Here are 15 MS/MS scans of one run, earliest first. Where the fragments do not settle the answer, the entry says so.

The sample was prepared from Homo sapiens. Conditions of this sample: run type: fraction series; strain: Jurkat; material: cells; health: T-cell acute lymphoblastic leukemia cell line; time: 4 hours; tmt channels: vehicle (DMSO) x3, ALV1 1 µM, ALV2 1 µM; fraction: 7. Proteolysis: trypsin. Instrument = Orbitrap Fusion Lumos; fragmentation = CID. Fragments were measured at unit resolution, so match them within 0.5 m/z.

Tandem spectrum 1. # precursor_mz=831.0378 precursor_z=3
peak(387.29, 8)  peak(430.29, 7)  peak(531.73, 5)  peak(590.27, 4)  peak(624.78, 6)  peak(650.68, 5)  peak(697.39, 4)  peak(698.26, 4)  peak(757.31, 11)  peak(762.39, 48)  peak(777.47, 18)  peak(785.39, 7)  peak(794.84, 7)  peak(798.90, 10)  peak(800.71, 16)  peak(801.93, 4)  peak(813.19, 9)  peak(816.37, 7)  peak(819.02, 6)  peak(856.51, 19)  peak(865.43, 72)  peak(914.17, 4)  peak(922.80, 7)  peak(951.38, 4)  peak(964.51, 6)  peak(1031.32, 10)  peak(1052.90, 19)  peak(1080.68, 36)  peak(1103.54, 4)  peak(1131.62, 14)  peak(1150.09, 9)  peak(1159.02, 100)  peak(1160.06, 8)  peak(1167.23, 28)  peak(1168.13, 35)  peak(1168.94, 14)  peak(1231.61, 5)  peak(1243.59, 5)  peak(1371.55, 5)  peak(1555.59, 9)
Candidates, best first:
1. (+229.16)-TVC(+57.02)GDC(+57.02)TGYGASC(+57.02)VSSGRPDR	90%
Modifications: a TMT 6/10/11-plex tag on the N-terminus, carbamidomethylation on C3, carbamidomethylation on C6 and carbamidomethylation on C13 | Formula: C95[13C]4H160N31[15N]O37S3 | Bonds covered: 9 of 20 | Specificity: one end was not made by the enzyme
Peak assignments:
mz,ion
1159.02,b20++
865.43,y16++
762.39,b5+
1080.68,b8+
1052.90,b18++
856.51,y8-NH3+ or y16-H2O++
800.71,b13-H2O++
757.31,y7-NH3+
1031.32,y19++
1150.09,b20-H2O++
387.29,y3+
785.39,y15++
430.29,b2+
624.78,y12++
1371.55,b11+
1243.59,b9+
1231.61,y12-NH3+
914.17,y17-H2O++
951.38,y18++
590.27,b3+
1103.54,y10-NH3+
697.39,y13-H2O++

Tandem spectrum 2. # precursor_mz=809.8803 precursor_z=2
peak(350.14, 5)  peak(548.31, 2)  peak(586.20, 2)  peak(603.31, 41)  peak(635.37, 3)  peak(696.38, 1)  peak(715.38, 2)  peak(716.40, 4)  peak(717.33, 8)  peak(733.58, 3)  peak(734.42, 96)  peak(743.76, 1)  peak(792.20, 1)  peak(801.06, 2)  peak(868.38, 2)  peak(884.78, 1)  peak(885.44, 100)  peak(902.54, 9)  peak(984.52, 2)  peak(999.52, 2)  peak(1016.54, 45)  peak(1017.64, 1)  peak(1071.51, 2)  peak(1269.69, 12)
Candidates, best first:
1. (+229.16)-C(+57.02)SASVPANPGVC(+57.02)GN	90%
Modifications: a TMT 6/10/11-plex tag on the N-terminus, carbamidomethylation on C1 and carbamidomethylation on C12 | Formula: C62[13C]4H108N19[15N]O23S2 | Bonds covered: 6 of 13 | Specificity: one end was not made by the enzyme
Peak assignments:
mz,ion
885.44,y9+
734.42,b5+
1016.54,b8+
603.31,y6+
1269.69,b11+
902.54,b7+
717.33,y7+
350.14,y3+
716.40,b5-H2O+
635.37,b4+
999.52,b8-NH3+
586.20,y6-NH3+
801.06,precursor-H2O++
984.52,y10+
868.38,y9-NH3+
548.31,b3+
1017.64,b8+ iso1

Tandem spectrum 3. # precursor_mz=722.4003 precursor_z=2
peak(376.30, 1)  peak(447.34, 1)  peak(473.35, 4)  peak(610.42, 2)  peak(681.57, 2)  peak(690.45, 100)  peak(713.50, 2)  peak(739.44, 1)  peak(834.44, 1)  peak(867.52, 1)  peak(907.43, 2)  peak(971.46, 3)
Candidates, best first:
1. (+229.16)-SM(+15.99)LQEYAK(+229.16)	90%
Modifications: a TMT 6/10/11-plex tag on the N-terminus, oxidation on M2 and a TMT 6/10/11-plex tag on K8 | Formula: C58[13C]8H108N12[15N]2O19S | Bonds covered: 3 of 7 | Specificity: one end was not made by the enzyme
Peak assignments:
mz,ion
713.50,precursor-H2O++
610.42,y3+
376.30,y1+
834.44,b5+
447.34,y2+

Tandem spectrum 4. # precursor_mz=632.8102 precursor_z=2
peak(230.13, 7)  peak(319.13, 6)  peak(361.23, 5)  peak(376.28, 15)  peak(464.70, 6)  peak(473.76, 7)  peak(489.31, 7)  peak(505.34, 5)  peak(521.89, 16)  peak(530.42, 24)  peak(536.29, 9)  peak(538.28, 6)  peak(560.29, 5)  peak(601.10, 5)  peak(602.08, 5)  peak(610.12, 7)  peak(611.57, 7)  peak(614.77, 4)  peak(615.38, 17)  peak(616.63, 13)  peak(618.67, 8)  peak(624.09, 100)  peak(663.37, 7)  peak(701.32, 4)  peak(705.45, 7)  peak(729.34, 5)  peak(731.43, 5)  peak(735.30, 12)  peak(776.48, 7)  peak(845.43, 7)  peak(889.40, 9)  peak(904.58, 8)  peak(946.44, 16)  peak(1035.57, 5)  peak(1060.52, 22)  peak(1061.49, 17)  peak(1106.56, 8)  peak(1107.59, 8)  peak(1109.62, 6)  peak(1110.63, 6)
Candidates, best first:
1. (+229.16)-SGGVGGSNTNW	99%
Modifications: a TMT 6/10/11-plex tag on the N-terminus | Formula: C50[13C]4H82N15[15N]O19 | Bonds covered: 5 of 10 | Specificity: one end was not made by the enzyme
Peak assignments:
mz,ion
624.09,precursor-H2O++
530.42,b4+
1060.52,b10+
1061.49,b10+ iso1
946.44,b9+
735.30,y7+
845.43,b8+
319.13,y2+
731.43,b7+

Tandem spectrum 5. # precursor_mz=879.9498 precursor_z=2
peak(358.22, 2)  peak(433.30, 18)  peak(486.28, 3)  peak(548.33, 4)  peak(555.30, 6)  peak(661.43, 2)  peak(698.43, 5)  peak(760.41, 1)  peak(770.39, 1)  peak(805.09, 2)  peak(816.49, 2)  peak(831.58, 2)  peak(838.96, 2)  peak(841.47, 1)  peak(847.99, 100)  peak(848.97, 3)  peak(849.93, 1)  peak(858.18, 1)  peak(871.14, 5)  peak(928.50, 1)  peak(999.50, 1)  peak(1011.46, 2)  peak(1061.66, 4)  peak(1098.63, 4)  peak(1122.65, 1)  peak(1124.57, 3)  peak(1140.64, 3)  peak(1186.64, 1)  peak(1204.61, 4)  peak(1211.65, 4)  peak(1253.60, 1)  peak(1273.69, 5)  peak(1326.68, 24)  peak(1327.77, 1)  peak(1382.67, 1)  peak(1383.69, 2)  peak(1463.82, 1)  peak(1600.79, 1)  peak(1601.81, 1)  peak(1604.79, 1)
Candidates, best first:
1. (+229.16)-M(+15.99)EELGLASQPPEGR	90%
Modifications: a TMT 6/10/11-plex tag on the N-terminus and oxidation on M1 | Formula: C71[13C]4H124N19[15N]O26S | Bonds covered: 2 of 13
Peak assignments:
mz,ion
555.30,y5+
871.14,precursor-H2O++
1273.69,a10+
1204.61,b9+
1124.57,y11+

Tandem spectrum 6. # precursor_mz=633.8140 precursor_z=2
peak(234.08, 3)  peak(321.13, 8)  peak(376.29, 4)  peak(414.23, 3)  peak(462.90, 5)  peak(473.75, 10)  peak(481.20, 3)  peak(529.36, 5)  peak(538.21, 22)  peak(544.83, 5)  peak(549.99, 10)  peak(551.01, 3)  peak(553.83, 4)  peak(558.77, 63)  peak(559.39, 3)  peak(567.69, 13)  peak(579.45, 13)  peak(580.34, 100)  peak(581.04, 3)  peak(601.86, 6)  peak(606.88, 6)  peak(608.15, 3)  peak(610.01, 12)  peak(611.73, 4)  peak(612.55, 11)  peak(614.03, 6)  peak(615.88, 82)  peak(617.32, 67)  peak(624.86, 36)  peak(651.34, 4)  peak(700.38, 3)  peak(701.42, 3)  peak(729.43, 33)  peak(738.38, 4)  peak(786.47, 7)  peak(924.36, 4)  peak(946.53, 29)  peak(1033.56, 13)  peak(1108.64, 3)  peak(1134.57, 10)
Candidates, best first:
1. (+229.16)-IADSIGC(+57.02)STN	99%
Modifications: a TMT 6/10/11-plex tag on the N-terminus and carbamidomethylation on C7 | Formula: C48[13C]4H88N13[15N]O20S | Bonds covered: 9 of 9 | Specificity: one end was not made by the enzyme
Peak assignments:
mz,ion
624.86,precursor-H2O++
729.43,b5+
946.53,b7+
538.21,y5+
1033.56,b8+
1134.57,b9+
321.13,y3+
786.47,b6+
529.36,b3+
651.34,y6+
924.36,y9+
738.38,y7+
481.20,y4+
414.23,b2+
234.08,y2+

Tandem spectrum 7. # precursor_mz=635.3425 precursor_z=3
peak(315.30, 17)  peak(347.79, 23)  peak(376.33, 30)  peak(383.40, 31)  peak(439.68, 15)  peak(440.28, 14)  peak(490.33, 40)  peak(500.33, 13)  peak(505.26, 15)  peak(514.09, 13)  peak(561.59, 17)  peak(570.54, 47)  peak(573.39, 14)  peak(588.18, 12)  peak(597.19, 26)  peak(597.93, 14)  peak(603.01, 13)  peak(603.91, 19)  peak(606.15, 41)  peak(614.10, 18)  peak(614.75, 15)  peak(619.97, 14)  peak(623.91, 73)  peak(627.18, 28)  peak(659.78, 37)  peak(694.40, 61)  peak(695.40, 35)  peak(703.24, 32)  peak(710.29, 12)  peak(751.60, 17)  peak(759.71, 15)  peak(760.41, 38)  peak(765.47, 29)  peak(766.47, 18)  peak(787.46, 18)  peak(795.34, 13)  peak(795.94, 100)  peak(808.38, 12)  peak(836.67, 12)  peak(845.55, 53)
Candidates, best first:
1. NTVANSPQTLLAGM(+15.99)NK(+229.16)	99%
Modifications: oxidation on M14 and a TMT 6/10/11-plex tag on K16 | Formula: C77[13C]4H139N22[15N]O27S | Bonds covered: 8 of 15
Peak assignments:
mz,ion
694.40,y4+
570.54,b11++
606.15,b12++
490.33,y2+
659.78,y10++
695.40,y4+ iso1
703.24,y11++
383.40,y5++
376.33,y1+
765.47,y5+
347.79,y4++
766.47,y5+ iso1
315.30,b3+
561.59,b11-H2O++
500.33,b5+
514.09,b10++

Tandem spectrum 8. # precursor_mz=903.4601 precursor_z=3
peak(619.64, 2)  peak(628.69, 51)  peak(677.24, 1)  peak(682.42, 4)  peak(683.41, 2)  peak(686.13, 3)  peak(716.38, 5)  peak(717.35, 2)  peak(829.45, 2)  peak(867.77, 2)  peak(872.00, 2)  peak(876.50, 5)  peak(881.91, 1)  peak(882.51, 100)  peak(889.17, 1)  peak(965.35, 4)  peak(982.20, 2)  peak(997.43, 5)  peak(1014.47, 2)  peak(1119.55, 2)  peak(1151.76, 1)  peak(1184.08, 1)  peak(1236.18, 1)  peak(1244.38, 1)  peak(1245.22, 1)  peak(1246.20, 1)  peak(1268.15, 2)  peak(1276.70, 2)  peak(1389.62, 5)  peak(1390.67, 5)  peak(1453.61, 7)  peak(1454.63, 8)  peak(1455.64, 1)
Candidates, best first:
1. (+229.16)-LEEDISSSM(+15.99)TN(+0.98)STAASRPPVTLR	60%
2. anything else	40%
Peak assignments:
mz,ion
628.69,y12++
1453.61,b11+
716.38,b4+
997.43,y19++
682.42,y6+
686.13,y13++
717.35,b4+ iso1
683.41,y6+ iso1

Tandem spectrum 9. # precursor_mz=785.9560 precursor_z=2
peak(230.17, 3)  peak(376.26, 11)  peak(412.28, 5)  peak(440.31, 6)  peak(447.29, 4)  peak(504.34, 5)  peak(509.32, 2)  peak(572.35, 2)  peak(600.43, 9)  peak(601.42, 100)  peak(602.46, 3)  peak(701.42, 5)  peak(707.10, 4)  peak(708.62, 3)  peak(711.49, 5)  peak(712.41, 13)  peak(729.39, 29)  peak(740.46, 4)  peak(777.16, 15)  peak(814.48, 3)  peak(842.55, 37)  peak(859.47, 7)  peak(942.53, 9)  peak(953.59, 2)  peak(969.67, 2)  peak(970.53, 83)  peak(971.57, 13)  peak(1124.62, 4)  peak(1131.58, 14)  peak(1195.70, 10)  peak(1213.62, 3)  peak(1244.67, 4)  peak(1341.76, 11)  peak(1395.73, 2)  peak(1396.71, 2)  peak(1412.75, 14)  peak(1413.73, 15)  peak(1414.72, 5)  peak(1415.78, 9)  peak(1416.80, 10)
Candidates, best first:
1. (+229.16)-PLC(+57.02)ELQPGAK(+229.16)	99%
Modifications: a TMT 6/10/11-plex tag on the N-terminus, carbamidomethylation on C3 and a TMT 6/10/11-plex tag on K10 | Formula: C64[13C]8H121N15[15N]2O19S | Bonds covered: 8 of 9
Peak assignments:
mz,ion
601.42,y4+
970.53,b6+
842.55,y6+
729.39,b4+ or y5+
777.16,precursor-H2O++
1131.58,y8+
971.57,y7+
712.41,y5-NH3+
376.26,y1+
1195.70,b9+
942.53,a6+
600.43,b3+
440.31,b2+
504.34,y3+
412.28,a2+
701.42,a4+
447.29,y2+
1124.62,b8+
1244.67,y9+
814.48,a5+
602.46,y4+ iso1
572.35,a3+

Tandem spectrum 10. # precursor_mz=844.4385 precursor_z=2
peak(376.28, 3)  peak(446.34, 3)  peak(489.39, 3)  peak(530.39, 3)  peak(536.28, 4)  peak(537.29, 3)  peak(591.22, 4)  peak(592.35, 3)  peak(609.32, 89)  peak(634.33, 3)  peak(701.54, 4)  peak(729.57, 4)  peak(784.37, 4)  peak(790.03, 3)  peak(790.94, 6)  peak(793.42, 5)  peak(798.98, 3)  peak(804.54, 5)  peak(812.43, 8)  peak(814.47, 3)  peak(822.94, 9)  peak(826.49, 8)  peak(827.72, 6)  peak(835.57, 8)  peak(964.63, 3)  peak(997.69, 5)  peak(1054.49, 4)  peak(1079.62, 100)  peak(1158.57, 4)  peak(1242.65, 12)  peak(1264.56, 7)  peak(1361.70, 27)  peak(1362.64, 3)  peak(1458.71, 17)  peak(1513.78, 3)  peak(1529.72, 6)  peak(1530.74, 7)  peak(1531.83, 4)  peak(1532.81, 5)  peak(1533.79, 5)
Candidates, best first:
1. (+229.16)-PPPLGLC(+57.02)DYPSSR	99%
Modifications: a TMT 6/10/11-plex tag on the N-terminus and carbamidomethylation on C7 | Formula: C72[13C]4H119N18[15N]O22S | Bonds covered: 8 of 12
Peak assignments:
mz,ion
1079.62,b8+
609.32,y5+
1361.70,y12+
1242.65,b9+
835.57,precursor-H2O++
1264.56,y11+
804.54,b6+
1054.49,y9+
591.22,y5-H2O+
1362.64,y12+ iso1
964.63,b7+
634.33,b4+
446.34,y4+
1513.78,b12+

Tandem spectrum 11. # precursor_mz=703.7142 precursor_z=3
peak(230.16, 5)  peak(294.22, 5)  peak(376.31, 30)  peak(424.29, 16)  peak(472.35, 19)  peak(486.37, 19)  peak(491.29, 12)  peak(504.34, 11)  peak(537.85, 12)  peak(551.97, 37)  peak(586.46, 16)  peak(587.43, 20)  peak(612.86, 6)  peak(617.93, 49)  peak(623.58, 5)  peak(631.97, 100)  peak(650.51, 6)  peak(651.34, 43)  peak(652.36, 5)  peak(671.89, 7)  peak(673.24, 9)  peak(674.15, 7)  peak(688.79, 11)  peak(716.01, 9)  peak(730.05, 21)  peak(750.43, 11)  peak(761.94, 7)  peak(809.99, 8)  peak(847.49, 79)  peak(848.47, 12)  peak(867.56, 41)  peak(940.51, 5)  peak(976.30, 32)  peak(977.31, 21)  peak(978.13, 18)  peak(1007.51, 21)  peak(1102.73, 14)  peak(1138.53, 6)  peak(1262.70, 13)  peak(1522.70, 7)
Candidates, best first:
1. (+229.16)-K(+229.16)PTWMC(+57.02)PVC(+57.02)DK(+229.16)	99%
Modifications: a TMT 6/10/11-plex tag on the N-terminus, a TMT 6/10/11-plex tag on K1, carbamidomethylation on C6, carbamidomethylation on C9 and a TMT 6/10/11-plex tag on K11 | Formula: C85[13C]12H156N19[15N]3O23S3 | Bonds covered: 8 of 10
Peak assignments:
mz,ion
631.97,b6++
847.49,y5+
651.34,y3+
867.56,b10++
551.97,b5++
376.31,y1+
1007.51,y6+
730.05,b8++
587.43,b1+
486.37,b4++
424.29,y5++
1102.73,b5+
1262.70,b6+
491.29,y2+
848.47,y5+ iso1
750.43,y4+
504.34,y6++
809.99,b9++
1522.70,y10+
761.94,y10++
1138.53,y7+
652.36,y3+ iso1
294.22,b1++

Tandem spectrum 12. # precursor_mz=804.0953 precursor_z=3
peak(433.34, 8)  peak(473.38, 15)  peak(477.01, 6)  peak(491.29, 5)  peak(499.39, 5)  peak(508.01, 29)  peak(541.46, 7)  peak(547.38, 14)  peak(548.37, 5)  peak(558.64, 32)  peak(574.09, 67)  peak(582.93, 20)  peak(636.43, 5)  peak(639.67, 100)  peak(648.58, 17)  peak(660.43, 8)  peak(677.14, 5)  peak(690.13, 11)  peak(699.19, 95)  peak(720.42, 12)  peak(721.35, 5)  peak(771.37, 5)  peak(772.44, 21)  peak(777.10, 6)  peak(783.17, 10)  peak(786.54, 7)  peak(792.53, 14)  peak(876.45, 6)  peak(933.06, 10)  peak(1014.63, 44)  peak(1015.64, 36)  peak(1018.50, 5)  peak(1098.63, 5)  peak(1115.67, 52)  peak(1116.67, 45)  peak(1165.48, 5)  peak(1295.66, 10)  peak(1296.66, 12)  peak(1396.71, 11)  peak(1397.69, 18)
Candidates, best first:
1. (+229.16)-M(+15.99)AGTNPYTTITPQEINGK(+229.16)	90%
Modifications: a TMT 6/10/11-plex tag on the N-terminus, oxidation on M1 and a TMT 6/10/11-plex tag on K18 | Formula: C99[13C]8H174N24[15N]2O34S | Bonds covered: 7 of 17 | Specificity: one end was not made by the enzyme
Peak assignments:
mz,ion
639.67,b10-H2O++
699.19,b11++
1115.67,y8+
1116.67,y8+ iso1
1014.63,y7+
1015.64,y7+ iso1
558.64,y8++
508.01,y7++
772.44,y5-NH3+
582.93,b9-H2O++
648.58,b10++
547.38,y3+
720.42,b5+
690.13,b11-H2O++
1396.71,b11+
1295.66,b10+
660.43,y4+
433.34,y2+
721.35,b5+ iso1
1165.48,b9-NH3+
1018.50,b17++
1098.63,y8-NH3+
548.37,y3+ iso1

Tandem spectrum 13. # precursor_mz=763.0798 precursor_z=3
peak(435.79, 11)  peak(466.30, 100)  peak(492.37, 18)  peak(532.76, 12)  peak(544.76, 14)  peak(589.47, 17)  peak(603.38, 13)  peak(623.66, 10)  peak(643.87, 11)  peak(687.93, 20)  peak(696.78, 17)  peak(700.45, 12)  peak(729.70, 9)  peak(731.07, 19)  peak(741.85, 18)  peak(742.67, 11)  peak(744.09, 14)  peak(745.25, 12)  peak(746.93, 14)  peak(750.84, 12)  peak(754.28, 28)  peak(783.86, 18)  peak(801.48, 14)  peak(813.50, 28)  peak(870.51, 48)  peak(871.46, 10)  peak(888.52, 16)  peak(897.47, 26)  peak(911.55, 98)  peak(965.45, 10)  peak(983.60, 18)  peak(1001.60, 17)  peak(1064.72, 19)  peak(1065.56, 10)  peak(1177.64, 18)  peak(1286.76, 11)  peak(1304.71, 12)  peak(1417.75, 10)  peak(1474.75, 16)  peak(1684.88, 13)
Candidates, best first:
1. (+229.16)-LASQGDSISSQ(+0.98)LGPIHPPPR	90%
Modifications: a TMT 6/10/11-plex tag on the N-terminus and deamidation on Q11 | Formula: C97[13C]4H164N27[15N]O32 | Bonds covered: 8 of 19
Peak assignments:
mz,ion
466.30,y4+
911.55,b16++
870.51,y8+
813.50,y7+
983.60,y9+
1001.60,b8+
1474.75,b13+
888.52,b7+
744.09,y14++
801.48,b6+ or y15++
603.38,y5+
1684.88,b15+
700.45,y13++ or b12-H2O++
1304.71,b11+
643.87,y12++ or b11-H2O++
1286.76,y12+
435.79,y8++
1417.75,b12+

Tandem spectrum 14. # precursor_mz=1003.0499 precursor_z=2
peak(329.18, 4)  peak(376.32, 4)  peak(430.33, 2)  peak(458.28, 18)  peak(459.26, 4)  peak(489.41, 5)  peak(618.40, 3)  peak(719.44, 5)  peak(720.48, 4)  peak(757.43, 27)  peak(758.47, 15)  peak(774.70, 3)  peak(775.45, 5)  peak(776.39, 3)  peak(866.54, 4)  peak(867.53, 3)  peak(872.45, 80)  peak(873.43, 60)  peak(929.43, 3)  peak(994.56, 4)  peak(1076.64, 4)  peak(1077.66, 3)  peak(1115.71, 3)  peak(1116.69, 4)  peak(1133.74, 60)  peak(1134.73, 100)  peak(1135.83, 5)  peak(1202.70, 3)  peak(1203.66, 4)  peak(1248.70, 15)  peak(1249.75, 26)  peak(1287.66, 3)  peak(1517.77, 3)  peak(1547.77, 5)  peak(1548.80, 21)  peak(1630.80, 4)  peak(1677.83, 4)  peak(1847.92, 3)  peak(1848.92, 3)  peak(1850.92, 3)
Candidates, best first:
1. (+229.16)-VEPSDN(+0.98)GPLFTELK(+229.16)	99%
Modifications: a TMT 6/10/11-plex tag on the N-terminus, deamidation on N6 and a TMT 6/10/11-plex tag on K14 | Formula: C85[13C]8H147N17[15N]2O29 | Bonds covered: 10 of 13
Peak assignments:
mz,ion
872.45,b6+
1133.74,y8+
757.43,b5+
458.28,b2+
758.47,b5+ iso1
1248.70,y9+
1547.77,y12+
719.44,y4+
489.41,y2+
376.32,y1+
459.26,b2+ iso1
329.18,b1+
866.54,y5+
1076.64,y7+
1116.69,y8-NH3+
929.43,b7+
774.70,y12++
618.40,y3+
1115.71,y8-H2O+
430.33,a2+

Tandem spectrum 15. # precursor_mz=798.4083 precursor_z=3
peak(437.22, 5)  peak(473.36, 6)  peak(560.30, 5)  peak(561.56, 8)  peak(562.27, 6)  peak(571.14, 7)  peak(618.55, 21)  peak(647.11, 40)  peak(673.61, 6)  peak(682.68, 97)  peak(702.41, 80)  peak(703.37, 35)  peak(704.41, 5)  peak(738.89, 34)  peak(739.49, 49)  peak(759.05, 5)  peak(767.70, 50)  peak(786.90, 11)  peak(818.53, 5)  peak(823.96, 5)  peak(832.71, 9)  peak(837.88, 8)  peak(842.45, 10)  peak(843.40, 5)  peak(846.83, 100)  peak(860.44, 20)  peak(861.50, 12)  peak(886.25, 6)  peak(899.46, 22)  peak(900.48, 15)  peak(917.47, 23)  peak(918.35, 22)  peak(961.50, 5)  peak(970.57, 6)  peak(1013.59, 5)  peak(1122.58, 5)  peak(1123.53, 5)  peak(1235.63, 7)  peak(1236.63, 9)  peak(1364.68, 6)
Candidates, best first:
1. (+229.16)-FGQAATMEGIGAIGGTPPAFN(+0.98)R	85%
2. anything else	15%
Modifications: a TMT 6/10/11-plex tag on the N-terminus and deamidation on N21 | Formula: C103[13C]4H166N27[15N]O32S | Bonds covered: 9 of 21
Peak assignments:
mz,ion
846.83,b16++
682.68,b12++
702.41,y6+
767.70,b14++
647.11,b11++
703.37,y6+ iso1
738.89,b13++
917.47,y9+
899.46,y9-H2O+
618.55,b10++
860.44,y8+
900.48,y9-H2O+ iso1
861.50,y8+ iso1
786.90,b15-H2O++
842.45,y8-H2O+
837.88,b16-H2O++ or b16-NH3++
1235.63,b10+
562.27,b3+
437.22,y3+
1122.58,b9+
1013.59,y10-NH3+